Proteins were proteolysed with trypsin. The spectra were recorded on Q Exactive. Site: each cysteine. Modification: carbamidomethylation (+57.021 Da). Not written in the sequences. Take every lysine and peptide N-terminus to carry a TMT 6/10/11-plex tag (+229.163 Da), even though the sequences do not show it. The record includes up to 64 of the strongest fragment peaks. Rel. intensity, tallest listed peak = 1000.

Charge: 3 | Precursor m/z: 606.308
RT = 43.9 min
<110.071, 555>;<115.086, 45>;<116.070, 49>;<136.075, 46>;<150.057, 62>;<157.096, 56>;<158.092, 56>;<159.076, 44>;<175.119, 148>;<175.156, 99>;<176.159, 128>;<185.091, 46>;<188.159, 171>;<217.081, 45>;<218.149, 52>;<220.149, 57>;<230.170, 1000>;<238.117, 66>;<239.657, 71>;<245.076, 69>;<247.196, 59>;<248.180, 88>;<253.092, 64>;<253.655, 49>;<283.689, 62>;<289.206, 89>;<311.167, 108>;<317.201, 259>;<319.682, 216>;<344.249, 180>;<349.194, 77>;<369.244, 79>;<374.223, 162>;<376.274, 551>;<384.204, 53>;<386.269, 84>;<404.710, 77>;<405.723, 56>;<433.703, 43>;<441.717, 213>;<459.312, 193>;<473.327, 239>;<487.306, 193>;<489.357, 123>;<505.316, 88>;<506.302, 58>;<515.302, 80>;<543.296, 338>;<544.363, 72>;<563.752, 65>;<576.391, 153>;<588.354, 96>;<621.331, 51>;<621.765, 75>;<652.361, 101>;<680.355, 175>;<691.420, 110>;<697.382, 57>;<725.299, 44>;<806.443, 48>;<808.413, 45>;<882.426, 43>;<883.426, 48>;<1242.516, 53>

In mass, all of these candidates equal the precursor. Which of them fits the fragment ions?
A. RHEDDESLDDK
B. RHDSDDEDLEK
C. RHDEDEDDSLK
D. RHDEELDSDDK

C, peptide RHDEDEDDSLK. Ion matches (b and y): 7 for A, 4 for B, 11 for C and 4 for D.

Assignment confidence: very high, 99%
Labelled peaks:
m/z 376.274: y1
m/z 489.357: y2
m/z 576.391: y3
m/z 691.420: y4
m/z 806.443: y5
m/z 386.269: b1
m/z 319.682: b3(2+)
m/z 384.204: b4(2+)
m/z 882.426: b5
m/z 441.717: b5(2+)
m/z 563.752: b7(2+)
m/z 505.316: b2-H2O
m/z 506.302: b2-NH3
m/z 253.655: b2-NH3(2+)
m/z 621.331: b3-NH3
m/z 311.167: b3-NH3(2+)
m/z 110.071: immonium H
m/z 230.170: tag ion
m/z 883.426: b5 13C